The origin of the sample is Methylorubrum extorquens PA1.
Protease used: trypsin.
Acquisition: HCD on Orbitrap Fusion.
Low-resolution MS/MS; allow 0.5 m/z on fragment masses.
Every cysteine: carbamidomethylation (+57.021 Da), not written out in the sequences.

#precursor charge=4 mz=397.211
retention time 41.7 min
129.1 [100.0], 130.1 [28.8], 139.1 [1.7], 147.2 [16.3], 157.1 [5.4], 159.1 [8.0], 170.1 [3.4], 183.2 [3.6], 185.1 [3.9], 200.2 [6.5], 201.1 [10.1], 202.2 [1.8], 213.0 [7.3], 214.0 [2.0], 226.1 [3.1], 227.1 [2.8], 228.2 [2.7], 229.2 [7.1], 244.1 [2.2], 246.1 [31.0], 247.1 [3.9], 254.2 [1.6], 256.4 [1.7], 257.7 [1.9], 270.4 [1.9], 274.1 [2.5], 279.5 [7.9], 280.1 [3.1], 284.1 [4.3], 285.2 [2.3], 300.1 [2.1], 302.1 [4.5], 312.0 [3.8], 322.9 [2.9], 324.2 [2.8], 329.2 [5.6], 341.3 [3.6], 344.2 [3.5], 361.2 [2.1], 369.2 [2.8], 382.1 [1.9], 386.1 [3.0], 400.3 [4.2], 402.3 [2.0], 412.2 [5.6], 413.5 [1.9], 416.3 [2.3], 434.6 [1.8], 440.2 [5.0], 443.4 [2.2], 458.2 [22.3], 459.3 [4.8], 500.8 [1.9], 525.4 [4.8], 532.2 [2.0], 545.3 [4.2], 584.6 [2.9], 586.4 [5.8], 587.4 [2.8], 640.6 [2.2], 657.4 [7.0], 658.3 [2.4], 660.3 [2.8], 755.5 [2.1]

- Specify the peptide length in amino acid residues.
  It contains 14 residues.

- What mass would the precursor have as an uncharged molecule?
  From (m/z − 1.00728) × 4 we get 1584.815 Da.

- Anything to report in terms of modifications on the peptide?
  No, none.

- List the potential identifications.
  GVKDWDDLAKPDVK
Assignment confidence: confident, 99%

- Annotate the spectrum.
  y1 = 147.2; y2 = 246.1; y3 = 361.2; y4 = 458.2; y6 = 657.4; y8(2+) = 443.4; b2 = 157.1; b4 = 400.3; y2-NH3 = 229.2; y3-NH3 = 344.2; a2 or y1-H2O = 129.1; imm(W) = 159.1; y4 13C = 459.3; y6 13C = 658.3

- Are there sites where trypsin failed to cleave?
  Missed sites: 1, after K3.

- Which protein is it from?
  Sulfate ABC transporter substrate-binding protein (KEC54_03190, A0AAX3WGA7), residues 150 to 163 (not unique: other genes encoding it, 2).